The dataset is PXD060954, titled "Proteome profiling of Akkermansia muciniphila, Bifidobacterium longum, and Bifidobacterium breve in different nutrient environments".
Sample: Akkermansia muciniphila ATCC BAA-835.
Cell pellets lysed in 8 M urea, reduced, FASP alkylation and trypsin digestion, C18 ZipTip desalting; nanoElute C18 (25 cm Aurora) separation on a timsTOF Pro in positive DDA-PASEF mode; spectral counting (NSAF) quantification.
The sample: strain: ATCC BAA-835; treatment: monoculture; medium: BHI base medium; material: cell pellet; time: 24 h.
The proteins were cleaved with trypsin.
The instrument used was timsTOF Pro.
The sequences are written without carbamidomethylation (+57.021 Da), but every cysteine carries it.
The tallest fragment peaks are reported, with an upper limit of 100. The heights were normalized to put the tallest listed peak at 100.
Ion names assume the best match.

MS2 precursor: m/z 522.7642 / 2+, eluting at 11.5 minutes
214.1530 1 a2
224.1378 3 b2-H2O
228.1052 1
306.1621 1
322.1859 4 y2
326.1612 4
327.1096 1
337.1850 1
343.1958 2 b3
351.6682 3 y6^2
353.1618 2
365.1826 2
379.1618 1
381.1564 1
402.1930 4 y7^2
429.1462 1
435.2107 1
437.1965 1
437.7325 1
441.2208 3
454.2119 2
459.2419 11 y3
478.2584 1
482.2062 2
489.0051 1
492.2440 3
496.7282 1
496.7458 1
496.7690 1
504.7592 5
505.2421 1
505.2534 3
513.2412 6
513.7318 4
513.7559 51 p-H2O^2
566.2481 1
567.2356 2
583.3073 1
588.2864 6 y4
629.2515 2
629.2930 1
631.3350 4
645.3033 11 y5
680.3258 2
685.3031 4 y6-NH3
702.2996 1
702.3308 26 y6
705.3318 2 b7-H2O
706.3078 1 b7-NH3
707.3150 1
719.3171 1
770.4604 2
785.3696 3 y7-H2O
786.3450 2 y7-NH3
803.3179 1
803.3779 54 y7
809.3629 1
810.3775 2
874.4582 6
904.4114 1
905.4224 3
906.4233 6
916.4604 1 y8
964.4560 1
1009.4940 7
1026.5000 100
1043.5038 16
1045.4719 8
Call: QLTGGEHFR (prob. 50%) or QITGGEHFR (prob. 50%)
Observed mass: 1043.514 Da